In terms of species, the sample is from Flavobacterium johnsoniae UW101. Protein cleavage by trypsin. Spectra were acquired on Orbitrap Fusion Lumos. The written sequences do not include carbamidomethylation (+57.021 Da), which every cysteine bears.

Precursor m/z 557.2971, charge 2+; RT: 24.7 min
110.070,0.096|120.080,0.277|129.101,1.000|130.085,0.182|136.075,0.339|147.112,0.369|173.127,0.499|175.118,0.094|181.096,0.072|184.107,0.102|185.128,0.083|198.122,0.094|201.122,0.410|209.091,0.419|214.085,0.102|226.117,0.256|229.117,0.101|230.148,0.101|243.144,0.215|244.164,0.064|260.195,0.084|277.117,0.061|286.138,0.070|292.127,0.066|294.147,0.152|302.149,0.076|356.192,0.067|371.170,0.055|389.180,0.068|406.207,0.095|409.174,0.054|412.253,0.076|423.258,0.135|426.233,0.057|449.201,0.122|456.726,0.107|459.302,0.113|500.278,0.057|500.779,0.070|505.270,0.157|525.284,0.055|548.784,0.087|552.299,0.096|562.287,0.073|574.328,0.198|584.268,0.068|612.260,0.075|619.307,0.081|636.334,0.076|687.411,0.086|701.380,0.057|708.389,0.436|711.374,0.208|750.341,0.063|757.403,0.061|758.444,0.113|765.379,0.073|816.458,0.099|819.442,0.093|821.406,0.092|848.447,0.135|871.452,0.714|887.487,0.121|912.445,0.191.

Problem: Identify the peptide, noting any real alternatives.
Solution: NKYGVEYLK 0.99

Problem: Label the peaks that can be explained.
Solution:
  129.101 y(1)-H2O
  871.452 y(7)
  708.389 y(6)
  147.112 y(1)
  136.075 Imm-Y
  226.117 b(2)-NH3
  243.144 b(2)
  130.085 y(1)-NH3
  423.258 y(3)
  449.201 int(YGVE)
  552.299 y(4)
  406.207 b(3)
  548.784 precursor-NH3²⁺
  260.195 y(2)
  500.779 y(8)²⁺ M+1
  286.138 int(GVE)
  389.180 b(3)-NH3
  500.278 y(8)²⁺

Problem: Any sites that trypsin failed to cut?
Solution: 1 altogether: after K2.

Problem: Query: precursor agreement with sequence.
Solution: The calculated m/z comes out at 557.3006, for an error of -6.2 ppm.

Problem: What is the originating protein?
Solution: Peptidase S45, penicillin amidase (Fjoh_0502, A5FMN7), residues 195 to 203.